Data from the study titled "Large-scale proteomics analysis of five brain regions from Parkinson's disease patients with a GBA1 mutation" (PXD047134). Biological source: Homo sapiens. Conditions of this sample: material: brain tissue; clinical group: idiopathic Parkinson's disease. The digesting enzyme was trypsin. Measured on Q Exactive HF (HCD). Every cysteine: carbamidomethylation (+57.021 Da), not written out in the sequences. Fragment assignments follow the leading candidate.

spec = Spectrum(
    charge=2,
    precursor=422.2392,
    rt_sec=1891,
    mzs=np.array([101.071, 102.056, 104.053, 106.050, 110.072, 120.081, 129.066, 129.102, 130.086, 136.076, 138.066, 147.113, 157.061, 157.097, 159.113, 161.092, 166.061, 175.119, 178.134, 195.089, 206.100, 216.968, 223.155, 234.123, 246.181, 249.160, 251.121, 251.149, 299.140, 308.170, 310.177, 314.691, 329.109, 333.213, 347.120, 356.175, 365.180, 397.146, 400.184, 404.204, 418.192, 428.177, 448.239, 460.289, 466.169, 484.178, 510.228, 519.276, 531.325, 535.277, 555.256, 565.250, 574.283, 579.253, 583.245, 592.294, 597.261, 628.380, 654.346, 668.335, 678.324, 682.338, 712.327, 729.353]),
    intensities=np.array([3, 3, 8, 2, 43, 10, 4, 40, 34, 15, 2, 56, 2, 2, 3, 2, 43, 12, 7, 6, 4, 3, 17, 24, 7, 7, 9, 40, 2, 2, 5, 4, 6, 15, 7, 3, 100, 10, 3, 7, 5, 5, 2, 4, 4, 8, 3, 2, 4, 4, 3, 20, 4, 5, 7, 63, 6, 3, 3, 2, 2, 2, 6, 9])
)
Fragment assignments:
| m/z | ion |
|---|---|
| 101.07 | a2 |
| 129.07 | b2 |
| 175.12 | y1 |
| 314.69 | y6++ |
| 460.29 | y4 |
| 531.33 | y5 |
| 628.38 | y6 |
Putative IDs:
* GASPALATR	90%
Molecular formula: C35H62N12O12 | Monoisotopic mass: 842.4610 Da | Protein match: Maestro heat-like repeat-containing protein family member 1 (MROH1, Q8NDA8) | Organism: Homo sapiens | Neutral mass: 842.464 Da | Order taken from the database: G1-A2, L6-T8